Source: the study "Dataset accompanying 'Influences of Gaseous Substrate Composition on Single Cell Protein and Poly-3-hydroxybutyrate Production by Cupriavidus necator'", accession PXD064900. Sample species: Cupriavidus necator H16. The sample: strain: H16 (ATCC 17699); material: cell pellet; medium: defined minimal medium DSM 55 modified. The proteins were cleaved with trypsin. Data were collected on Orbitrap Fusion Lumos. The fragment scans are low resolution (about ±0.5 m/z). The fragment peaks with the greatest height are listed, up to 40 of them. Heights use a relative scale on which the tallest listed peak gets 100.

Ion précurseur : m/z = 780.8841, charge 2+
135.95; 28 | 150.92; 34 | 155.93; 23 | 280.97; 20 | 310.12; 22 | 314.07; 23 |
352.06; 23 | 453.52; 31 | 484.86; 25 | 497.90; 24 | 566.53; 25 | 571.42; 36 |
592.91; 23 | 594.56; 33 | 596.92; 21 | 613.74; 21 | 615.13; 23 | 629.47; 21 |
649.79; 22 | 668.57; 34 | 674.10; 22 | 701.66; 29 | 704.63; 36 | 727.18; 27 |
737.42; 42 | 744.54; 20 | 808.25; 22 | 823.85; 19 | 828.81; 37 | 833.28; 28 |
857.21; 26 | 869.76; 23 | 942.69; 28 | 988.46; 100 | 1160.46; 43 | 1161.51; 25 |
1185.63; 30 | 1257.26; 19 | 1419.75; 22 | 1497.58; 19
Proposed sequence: SGGQAGDTATLALADGR, highly likely, 90%
Monoisotopic mass: 1559.7540 Da
Precursor mass error: -0.2 ppm
Intensity explained: 23%
Bond coverage: 4 of 16
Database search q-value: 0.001
Source protein: Alanyl-tRNA editing protein (H16_A2657, Q0K8D4)
Taxon: Cupriavidus necator
Observed mass: 1559.754 Da
Stretches of unproven order: G2-A5, G6-D7, A9-R17
Explained peaks: 988.46 y10, 1160.46 y12, 737.42 y16^2, 727.18 b9-H2O, 1161.51 y12 M+1, 674.10 b8